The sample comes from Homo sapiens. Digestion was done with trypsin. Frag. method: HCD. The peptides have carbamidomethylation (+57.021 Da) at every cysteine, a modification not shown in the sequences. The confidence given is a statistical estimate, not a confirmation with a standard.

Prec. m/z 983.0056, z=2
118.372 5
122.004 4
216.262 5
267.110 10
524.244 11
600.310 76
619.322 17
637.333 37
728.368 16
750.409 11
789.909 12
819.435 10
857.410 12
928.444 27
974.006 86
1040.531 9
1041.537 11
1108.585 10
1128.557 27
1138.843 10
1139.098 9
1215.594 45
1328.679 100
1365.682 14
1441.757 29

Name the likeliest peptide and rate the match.
EKEHILSSLAQ(deam)QPSSPGR
Est. probability: 0.85
Other contenders: EKEHILSSLAQQ(deam)PSSPGR (confidence 0.10)

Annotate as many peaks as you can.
{"600.31": "y6", "728.37": "y7 +Q", "857.41": "y8 +Q(deam)", "928.44": "y9 +A", "1041.54": "y10 +L", "1128.56": "y11 +S", "1215.59": "y12 +S", "1328.68": "y13 +L", "1441.76": "y14 +I", "789.91": "y15 2+ +H", "524.24": "b4", "637.33": "b5 +I", "750.41": "b6 +L", "1108.59": "b10", "619.32": "b11 2+ +Q(deam)", "1365.68": "b12 +Q", "819.44": "b7-H2O", "974.01": "parent-H2O 2+", "267.11": "EH internal"}

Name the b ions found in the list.
b4, b5, b6, b10, b11 and b12.

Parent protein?
Sodium-dependent phosphate transport protein 3 (SLC17A2, O00624), residues 245 to 262.

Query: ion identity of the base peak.
m/z: 1328.679 | Ion: y13 | Description: the last 13 residues (LSSLAQQPSSPGR), charge 1+

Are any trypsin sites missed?
Number missed: 1, directly after K2.